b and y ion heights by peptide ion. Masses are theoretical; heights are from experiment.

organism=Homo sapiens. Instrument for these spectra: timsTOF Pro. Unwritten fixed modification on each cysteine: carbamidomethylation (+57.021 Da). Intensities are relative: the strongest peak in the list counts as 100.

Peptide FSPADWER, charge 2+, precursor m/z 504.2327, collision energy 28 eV
(403.198, 70) (b4)
(490.241, 51) (y3)
(605.268, 24) (y4)
(676.305, 83) (y5)
(773.358, 100) (y6)

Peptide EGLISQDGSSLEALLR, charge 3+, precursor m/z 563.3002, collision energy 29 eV
(288.203, 84) (y2)
(300.155, 49) (b3)
(401.287, 45) (y3)
(413.239, 74) (b4)
(472.324, 71) (y4)
(601.367, 53) (y5)
(628.330, 53) (b6)
(714.451, 98) (y6)
(743.357, 100) (b7)
(801.483, 55) (y7)
(888.515, 63) (y8)
(945.536, 52) (y9)
(974.443, 31) (b10)
(1060.563, 43) (y10)

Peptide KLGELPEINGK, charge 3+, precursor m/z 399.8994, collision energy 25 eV
(216.134, 6) (y4++)
(318.177, 43) (y3)
(329.182, 77) (y6++)
(428.250, 36) (b4)
(431.261, 59) (y4)
(541.334, 50) (b5)
(560.304, 43) (y5)
(657.357, 35) (y6)
(767.430, 100) (b7)

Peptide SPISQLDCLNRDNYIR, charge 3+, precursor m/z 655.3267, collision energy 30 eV
(298.176, 46) (b3)
(385.208, 46) (b4)
(418.722, 57) (y6++)
(451.266, 43) (y3)
(513.267, 33) (b5)
(532.286, 11) (y8++)
(565.309, 52) (y4)
(612.301, 41) (y9++)
(626.351, 22) (b6)
(669.815, 100) (y10++)
(680.336, 50) (y5)
(726.357, 75) (y11++)
(741.378, 25) (b7)
(790.386, 73) (y12++)
(833.902, 86) (y13++)
(838.888, 26) (b14++)
(890.444, 49) (y14++)
(895.431, 30) (b15++)
(950.480, 33) (y7)

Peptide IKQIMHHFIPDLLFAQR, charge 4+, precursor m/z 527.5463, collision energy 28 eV
(370.245, 17) (b3)
(374.215, 25) (y3)
(444.747, 14) (b7++)
(483.329, 12) (b4)
(518.281, 5) (b8++)
(521.283, 100) (y4)
(574.823, 23) (b9++)
(610.345, 7) (y10++)
(614.369, 18) (b5)
(634.367, 29) (y5)
(680.863, 17) (b11++)
(737.405, 21) (b12++)
(747.451, 6) (y6)
(751.428, 6) (b6)
(793.947, 17) (b13++)
(862.478, 11) (y7)
(867.482, 15) (b14++)
(888.487, 8) (b7)
(1035.556, 8) (b8)
(1148.640, 14) (b9)
(1360.719, 8) (b11)

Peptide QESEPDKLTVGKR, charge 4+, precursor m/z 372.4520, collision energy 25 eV
(345.140, 64) (b3)
(360.235, 42) (y3)
(401.269, 86) (y7++)
(458.782, 70) (y8++)
(459.304, 68) (y4)
(507.309, 100) (y9++)
(560.352, 97) (y5)
(564.283, 46) (b10++)
(673.436, 34) (y6)
(801.531, 15) (y7)
(916.557, 71) (y8)
(1013.610, 68) (y9)

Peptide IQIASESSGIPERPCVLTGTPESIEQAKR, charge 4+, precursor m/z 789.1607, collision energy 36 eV
(242.150, 25) (b2)
(355.234, 100) (b3)
(426.271, 36) (b4)
(502.310, 4) (y4)
(529.285, 36) (y9++)
(631.352, 20) (y5)
(684.859, 19) (b13++)
(831.468, 21) (y7)
(1084.560, 46) (y19++)
(1169.613, 43) (y21++)

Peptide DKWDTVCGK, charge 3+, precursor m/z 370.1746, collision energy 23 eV
(244.129, 64) (b2)
(323.645, 97) (b5++)
(340.158, 15) (y6++)
(364.165, 100) (y3)
(463.233, 61) (y4)
(545.235, 68) (b4)
(564.281, 47) (y5)
(646.283, 34) (b5)

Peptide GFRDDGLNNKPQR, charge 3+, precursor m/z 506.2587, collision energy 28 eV
(324.640, 50) (b6++)
(361.198, 100) (b3)
(400.230, 50) (y3)
(463.762, 68) (y8++)
(476.225, 29) (b4)
(521.275, 34) (y9++)
(528.325, 56) (y4)
(578.789, 46) (y10++)
(591.252, 42) (b5)
(642.368, 38) (y5)
(648.274, 39) (b6)
(756.411, 24) (y6)
(761.358, 34) (b7)
(875.401, 38) (b8)
(926.517, 12) (y8)
(989.444, 23) (b9)

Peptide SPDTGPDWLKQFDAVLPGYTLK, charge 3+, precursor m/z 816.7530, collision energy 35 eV
(300.119, 56) (b3)
(339.695, 100) (y6++)
(361.245, 68) (y3)
(396.237, 41) (y7++)
(401.167, 66) (b4)
(458.188, 37) (b5)
(555.241, 24) (b6)
(581.329, 51) (y5)
(613.296, 63) (b11++)
(670.268, 38) (b7)
(676.366, 16) (y12++)
(678.382, 72) (y6)
(686.830, 62) (b12++)
(740.414, 67) (y13++)
(744.344, 79) (b13++)
(779.862, 97) (b14++)
(791.466, 48) (y7)
(829.396, 31) (b15++)
(856.347, 19) (b8)
(885.938, 49) (b16++)
(889.996, 48) (y15++)
(890.535, 20) (y8)
(934.465, 52) (b17++)
(961.572, 53) (y9)
(969.431, 59) (b9)
(996.035, 65) (y17++)
(1024.546, 34) (y18++)
(1075.070, 50) (y19++)
(1076.599, 39) (y10)
(1097.526, 12) (b10)
(1223.667, 17) (y11)

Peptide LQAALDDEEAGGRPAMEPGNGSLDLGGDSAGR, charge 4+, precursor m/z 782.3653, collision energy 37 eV
(242.150, 26) (b2)
(303.178, 15) (y3)
(313.187, 25) (b3)
(366.685, 43) (y8++)
(384.224, 43) (b4)
(390.210, 51) (y4)
(505.237, 12) (y5)
(562.258, 35) (y6)
(612.335, 24) (b6)
(619.279, 100) (y7)
(638.300, 22) (y14++)
(686.826, 26) (y15++)
(727.362, 16) (b7)
(732.363, 42) (y8)
(751.348, 14) (y16++)
(813.383, 19) (b16++)
(847.390, 41) (y9)
(856.405, 13) (b8)
(877.904, 17) (b17++)
(960.474, 34) (y10)
(985.447, 17) (b9)
(1040.474, 16) (b21++)
(1047.506, 14) (y11)
(1056.484, 12) (b10)
(1104.528, 34) (y12)
(1113.506, 44) (b11)
(1198.045, 25) (b24++)

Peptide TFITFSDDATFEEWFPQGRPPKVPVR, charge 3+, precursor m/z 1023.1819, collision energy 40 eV
(249.123, 45) (b2)
(362.207, 89) (b3)
(371.240, 39) (y3)
(396.758, 48) (y7++)
(463.255, 42) (b4)
(474.809, 63) (y8++)
(610.324, 37) (b5)
(615.875, 73) (y11++)
(689.409, 100) (y12++)
(697.356, 43) (b6)
(782.449, 40) (y13++)
(792.509, 82) (y7)
(911.492, 48) (y15++)
(985.026, 87) (y16++)
(998.447, 24) (b9)
(1035.550, 69) (y17++)
(1071.068, 34) (y18++)
(1128.582, 29) (y19++)
(1229.611, 41) (y21++)
(1303.145, 14) (y22++)
(1353.669, 31) (y23++)
(1410.211, 7) (y24++)